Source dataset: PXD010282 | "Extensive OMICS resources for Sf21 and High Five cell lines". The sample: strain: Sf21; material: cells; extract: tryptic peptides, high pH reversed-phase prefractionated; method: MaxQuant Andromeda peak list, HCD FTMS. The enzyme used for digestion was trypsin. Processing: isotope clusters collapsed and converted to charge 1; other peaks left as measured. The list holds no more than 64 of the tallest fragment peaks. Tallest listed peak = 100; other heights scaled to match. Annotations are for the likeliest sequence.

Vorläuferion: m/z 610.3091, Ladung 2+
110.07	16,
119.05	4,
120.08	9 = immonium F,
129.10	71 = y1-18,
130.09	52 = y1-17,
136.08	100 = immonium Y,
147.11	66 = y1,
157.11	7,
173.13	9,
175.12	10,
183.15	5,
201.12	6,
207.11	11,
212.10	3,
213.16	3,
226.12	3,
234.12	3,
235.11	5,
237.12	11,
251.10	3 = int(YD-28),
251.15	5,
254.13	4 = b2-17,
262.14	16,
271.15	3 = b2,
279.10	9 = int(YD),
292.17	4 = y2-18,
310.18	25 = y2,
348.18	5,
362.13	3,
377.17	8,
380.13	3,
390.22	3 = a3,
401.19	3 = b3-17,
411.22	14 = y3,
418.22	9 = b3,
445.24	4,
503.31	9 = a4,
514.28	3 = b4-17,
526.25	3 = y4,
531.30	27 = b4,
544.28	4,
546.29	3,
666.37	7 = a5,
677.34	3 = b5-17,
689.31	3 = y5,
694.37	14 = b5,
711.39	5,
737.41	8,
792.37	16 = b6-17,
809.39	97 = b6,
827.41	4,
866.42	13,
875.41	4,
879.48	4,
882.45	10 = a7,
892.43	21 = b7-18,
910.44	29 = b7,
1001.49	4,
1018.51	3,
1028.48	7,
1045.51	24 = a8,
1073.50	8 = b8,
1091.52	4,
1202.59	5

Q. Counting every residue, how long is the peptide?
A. Peptide length = 9 residues.

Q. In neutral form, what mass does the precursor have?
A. 1218.604 Da, i.e. (m/z − 1.00728) × 2.

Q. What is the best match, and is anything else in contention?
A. RNFIYDTYK 0.99

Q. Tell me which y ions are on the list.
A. y1, y2, y3, y4 and y5.